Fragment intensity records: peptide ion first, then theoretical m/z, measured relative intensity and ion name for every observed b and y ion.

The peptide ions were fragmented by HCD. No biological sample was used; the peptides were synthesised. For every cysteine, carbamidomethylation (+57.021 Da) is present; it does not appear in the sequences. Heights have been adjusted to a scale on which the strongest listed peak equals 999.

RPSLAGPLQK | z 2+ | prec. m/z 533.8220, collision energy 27
147.113|376 "y1"
254.161|24 "b2"
275.171|212 "y2"
291.672|31 "b6^2"
340.198|330 "b7^2"
341.193|7 "b3"
388.255|11 "y3"
396.740|120 "b8^2"
454.277|61 "b4"
455.771|9 "y9^2"
460.769|108 "b9^2"
485.308|61 "y4"
525.314|999 "b5"
542.330|78 "y5"
582.336|468 "b6"
613.367|42 "y6"
679.389|31 "b7"
792.473|769 "b8"
813.483|25 "y8"
910.536|130 "y9"
920.531|561 "b9"

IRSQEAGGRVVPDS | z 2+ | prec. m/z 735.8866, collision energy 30
270.192|36 "b2"
318.130|169 "y3"
417.198|18 "y4"
478.257|36 "b9^2"
527.791|41 "b10^2"
577.325|127 "b11^2"
614.326|66 "b5"
683.365|999 "b13^2"
786.410|24 "y8"
857.448|70 "y9"
1114.549|18 "y11"
1201.581|64 "y12"

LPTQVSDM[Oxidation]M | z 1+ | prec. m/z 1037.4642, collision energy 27
211.144|92 "b2"
297.094|92 "y2"
312.192|38 "b3"
412.121|60 "y3"
440.250|625 "b4"
499.153|128 "y4"
539.319|999 "b5"
598.221|166 "y5"
626.351|241 "b6"
726.280|138 "y6"
741.378|597 "b7"
827.327|53 "y7"
888.413|220 "b8"
924.380|328 "y8"

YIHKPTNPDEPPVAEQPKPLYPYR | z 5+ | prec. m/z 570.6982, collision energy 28
175.119|35 "y1"
218.121|94 "y3^2"
277.155|24 "b2"
299.653|10 "y4^2"
338.182|37 "y2"
399.196|25 "b10^3"
404.721|46 "y6^2"
414.214|46 "b3"
427.730|24 "b7^2"
431.547|22 "b11^3"
435.235|394 "y3"
463.898|22 "b12^3"
468.769|18 "y7^2"
476.256|14 "b8^2"
517.295|123 "y8^2"
519.952|52 "y13^3"
533.769|208 "b9^2"
542.309|37 "b4"
552.303|102 "y14^3"
581.324|37 "y9^2"
598.291|999 "b10^2"
598.298|999 "y4"
645.846|137 "y10^2"
646.817|577 "b11^2"
681.364|706 "y11^2"
695.344|37 "b12^2"
711.382|14 "y5"
713.701|7 "b19^3"
730.898|237 "y12^2"
740.409|8 "b6"
744.878|93 "b13^2"
751.395|39 "b20^3"
779.425|216 "y13^2"
808.435|193 "y6"
827.951|26 "y14^2"
844.918|20 "b15^2"
854.452|40 "b7"
908.947|24 "b16^2"
936.530|14 "y7"
1033.583|84 "y8"
1066.532|9 "b9"
1161.641|7 "y9"
1195.574|52 "b10"

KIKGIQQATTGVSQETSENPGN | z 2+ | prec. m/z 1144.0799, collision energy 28
133.061|14 "y1"
190.082|49 "y2"
242.186|29 "b2"
287.135|999 "y3"
370.281|66 "b3"
401.178|280 "y4"
427.303|10 "b4"
530.221|29 "y5"
540.387|83 "b5"
617.253|55 "y6"
668.445|88 "b6"
718.300|71 "y7"
720.912|13 "b14^2"
785.433|74 "b15^2"
796.504|90 "b7"
835.957|67 "b16^2"
847.343|28 "y8"
867.541|153 "b8"
879.473|46 "b17^2"
943.995|169 "b18^2"
968.589|115 "b9"
975.401|18 "y9"
1001.016|936 "b19^2"
1023.490|16 "y20^2"
1049.542|63 "b20^2"
1062.433|64 "y10"
1069.636|111 "b10"
1078.053|122 "b21^2"
1218.523|23 "y12"
1225.726|231 "b12"
1312.758|39 "b13"
1440.817|33 "b14"
1569.859|17 "b15"

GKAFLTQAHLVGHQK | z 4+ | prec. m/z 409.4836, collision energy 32
147.113|593 "y1"
186.124|472 "b2"
206.619|32 "y3^2"
257.161|386 "b3"
273.493|64 "y7^3"
275.171|246 "y2"
309.684|49 "b6^2"
341.206|44 "y6^2"
373.540|37 "y10^3"
404.229|702 "b4"
409.232|999 "b8^2"
409.735|571 "y7^2"
411.235|28 "y11^3"
412.230|158 "y3"
445.254|423 "y8^2"
454.254|39 "b13^3"
469.252|665 "y4"
477.761|78 "b9^2"
509.283|396 "y9^2"
517.313|226 "b5"
559.807|979 "y10^2"
568.320|516 "y5"
616.349|348 "y11^2"
681.404|421 "y6"
689.883|36 "y12^2"
818.463|209 "y7"
889.500|171 "y8"

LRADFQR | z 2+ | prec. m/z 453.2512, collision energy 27
175.119|467 "y1"
270.192|122 "b2"
302.166|10 "b5^2"
303.178|31 "y2"
341.230|18 "b3"
366.195|34 "b6^2"
396.709|86 "y6^2"
450.246|999 "y3"
456.257|996 "b4"
565.273|97 "y4"
603.325|265 "b5"
636.310|599 "y5"
731.383|369 "b6"

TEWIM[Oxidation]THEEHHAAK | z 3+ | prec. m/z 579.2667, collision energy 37
147.113|664 "y1"
218.150|500 "y2"
231.098|999 "b2"
289.187|532 "y3"
426.246|444 "y4"
479.728|177 "y8^2"
530.252|210 "y9^2"
530.261|210 "b4"
563.305|151 "y5"
587.248|126 "b9^2"
603.770|380 "y10^2"
660.312|191 "y11^2"
692.347|128 "y6"
753.351|434 "y12^2"
821.390|170 "y7"
958.449|207 "y8"
1059.497|391 "y9"

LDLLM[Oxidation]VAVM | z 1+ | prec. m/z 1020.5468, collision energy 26
229.118|57 "b2"
342.202|120 "b3"
455.286|128 "b4"
566.268|85 "y5"
602.322|437 "b5"
701.390|507 "b6"
772.427|999 "b7"
871.496|686 "b8"

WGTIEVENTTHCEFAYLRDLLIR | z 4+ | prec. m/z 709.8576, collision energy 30
175.119|118 "y1"
244.108|231 "b2"
345.156|215 "b3"
674.679|200 "y16^3"
717.693|318 "y17^3"
750.716|667 "y18^3"
784.916|260 "y12^2"
793.730|999 "y19^3"
831.425|482 "y20^3"
853.446|259 "y13^2"
865.107|390 "y21^3"
884.115|552 "y22^3"
903.970|179 "y14^2"
954.493|110 "y15^2"
1011.515|142 "y16^2"
1076.036|307 "y17^2"
1125.570|170 "y18^2"
1190.092|103 "y19^2"

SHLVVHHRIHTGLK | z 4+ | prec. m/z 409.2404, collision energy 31
147.113|330 "y1"
209.637|18 "y4^2"
225.098|999 "b2"
260.197|48 "y2"
317.218|109 "y3"
321.195|124 "y8^3"
337.193|40 "b6^2"
338.182|430 "b3"
366.881|131 "y9^3"
399.904|75 "y10^3"
406.232|82 "b10^3"
412.759|84 "y7^2"
418.266|143 "y4"
432.926|79 "y11^3"
437.251|337 "b4"
439.914|25 "b11^3"
458.922|237 "b12^3"
470.621|162 "y12^3"
481.288|604 "y8^2"
483.773|82 "b8^2"
496.616|43 "b13^3"
516.307|69 "y13^3"
536.319|182 "b5"
540.315|41 "b9^2"
549.818|313 "y9^2"
555.325|44 "y5"
599.352|362 "y10^2"
608.844|64 "b10^2"
648.886|184 "y11^2"
659.368|16 "b11^2"
668.409|20 "y6"
673.378|28 "b6"
687.879|86 "b12^2"
824.510|35 "y7"
961.569|68 "y8"

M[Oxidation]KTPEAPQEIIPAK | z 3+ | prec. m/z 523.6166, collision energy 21
147.113|9 "y1"
218.150|5 "y2"
237.623|2 "b4^2"
276.138|18 "b2"
302.144|14 "b5^2"
315.203|142 "y3"
335.710|6 "y6^2"
337.663|99 "b6^2"
377.185|31 "b3"
386.189|65 "b7^2"
399.740|1 "y7^2"
428.287|66 "y4"
448.266|999 "y8^2"
450.218|95 "b8^2"
474.238|2 "b4"
483.785|64 "y9^2"
514.740|103 "b9^2"
541.371|89 "y5"
571.282|77 "b10^2"
596.832|20 "y11^2"
603.281|66 "b5"
627.824|41 "b11^2"
647.356|21 "y12^2"
670.413|169 "y6"
674.318|414 "b6"
711.404|5 "y13^2"
771.371|2 "b7"
798.472|66 "y7"
895.525|81 "y8"
899.429|11 "b8"
966.562|6 "y9"
1028.472|12 "b9"
1141.556|5 "b10"

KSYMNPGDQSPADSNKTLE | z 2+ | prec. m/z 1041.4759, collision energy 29
148.060|41 "y1"
216.134|60 "b2"
379.198|123 "b3"
490.287|255 "y4"
510.238|347 "b4"
511.224|48 "b9^2"
531.259|109 "y10^2"
604.330|146 "y5"
624.281|563 "b5"
691.362|404 "y6"
721.334|132 "b6"
729.839|147 "y14^2"
778.355|117 "b7"
806.389|162 "y7"
860.883|115 "b16^2"
893.382|827 "b8"
911.407|999 "b17^2"
967.949|804 "b18^2"
974.479|527 "y9"
1021.441|286 "b9"
1061.511|222 "y10"
1108.473|522 "b10"
1189.570|134 "y11"
1276.563|98 "b12"
1361.618|68 "y13"
1391.590|190 "b13"
1458.671|298 "y14"
1478.622|56 "b14"

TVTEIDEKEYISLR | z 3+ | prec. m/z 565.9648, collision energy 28
175.119|13 "y1"
201.123|139 "b2"
288.203|9 "y2"
302.171|13 "b3"
375.235|56 "y3"
431.214|8 "b4"
454.764|18 "y7^2"
488.319|44 "y4"
519.285|49 "y8^2"
576.798|56 "y9^2"
633.340|173 "y10^2"
651.382|61 "y5"
697.862|70 "y11^2"
748.386|999 "y12^2"
780.425|83 "y6"
797.920|30 "y13^2"
908.520|40 "y7"
1037.563|31 "y8"
1045.505|8 "b9"
1152.589|54 "y9"
1208.568|4 "b10"
1265.674|20 "y10"